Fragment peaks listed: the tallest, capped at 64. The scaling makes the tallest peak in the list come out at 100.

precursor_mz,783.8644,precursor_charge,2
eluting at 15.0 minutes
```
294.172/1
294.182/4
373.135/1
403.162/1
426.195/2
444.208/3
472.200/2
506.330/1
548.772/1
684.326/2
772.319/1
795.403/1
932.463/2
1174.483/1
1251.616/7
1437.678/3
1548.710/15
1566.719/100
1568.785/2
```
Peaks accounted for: {"y2": 294.182, "b4": 373.135, "a5": 444.208, "b5": 472.200, "y4": 506.330, "b7": 772.319, "y6": 795.403, "y7": 932.463, "b10": 1174.483, "y10": 1251.616, "y12": 1437.678, "p": 1566.719}
Leading candidate: EADGVYHC(+57.02)EIVFK
Estimated confidence: confident
Elemental formula: C70H103N17O22S
Theoretical neutral mass: 1565.7184 Da
From protein: Uncharacterized protein (Amuc_1086, B2UR27)
Position in protein: 45-57
Species: Akkermansia muciniphila
Order taken from the database: A2-D3, C8-E9, F12-K13

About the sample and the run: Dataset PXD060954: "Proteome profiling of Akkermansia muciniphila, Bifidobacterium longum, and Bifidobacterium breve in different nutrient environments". Sample origin: Akkermansia muciniphila ATCC BAA-835. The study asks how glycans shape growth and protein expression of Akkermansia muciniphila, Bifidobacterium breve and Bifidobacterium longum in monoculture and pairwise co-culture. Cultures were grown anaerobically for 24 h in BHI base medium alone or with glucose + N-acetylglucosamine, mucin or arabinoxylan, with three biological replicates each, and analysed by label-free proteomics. Sample details: strain: ATCC BAA-835; treatment: monoculture; medium: BHI base medium; material: cell pellet; time: 24 h. The proteins were cleaved with trypsin. Which instrument? timsTOF Pro.